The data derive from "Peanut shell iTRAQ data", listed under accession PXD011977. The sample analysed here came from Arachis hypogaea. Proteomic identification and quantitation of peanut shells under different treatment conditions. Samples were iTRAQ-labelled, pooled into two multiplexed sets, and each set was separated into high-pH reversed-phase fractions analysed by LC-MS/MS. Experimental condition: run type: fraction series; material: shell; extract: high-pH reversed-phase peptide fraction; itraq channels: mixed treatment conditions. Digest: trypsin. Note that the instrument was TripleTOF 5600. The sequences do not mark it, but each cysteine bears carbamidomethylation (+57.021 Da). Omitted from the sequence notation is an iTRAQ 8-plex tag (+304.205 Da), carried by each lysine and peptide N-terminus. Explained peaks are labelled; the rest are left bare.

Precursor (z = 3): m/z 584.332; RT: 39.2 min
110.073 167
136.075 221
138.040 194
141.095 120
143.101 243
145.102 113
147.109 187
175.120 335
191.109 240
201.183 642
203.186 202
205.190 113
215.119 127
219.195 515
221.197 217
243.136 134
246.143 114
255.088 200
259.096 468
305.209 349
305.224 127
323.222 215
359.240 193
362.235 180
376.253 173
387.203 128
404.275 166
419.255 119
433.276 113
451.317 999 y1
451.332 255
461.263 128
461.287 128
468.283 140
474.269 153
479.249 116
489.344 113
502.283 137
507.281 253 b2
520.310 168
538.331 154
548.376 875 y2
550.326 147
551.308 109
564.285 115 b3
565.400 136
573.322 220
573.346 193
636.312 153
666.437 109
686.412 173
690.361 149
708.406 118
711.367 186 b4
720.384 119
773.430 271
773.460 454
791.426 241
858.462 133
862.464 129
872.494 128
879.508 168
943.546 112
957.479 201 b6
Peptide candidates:
1) SN(+0.98)GFFVFVPK | 65%
Observed mass: 1749.974 Da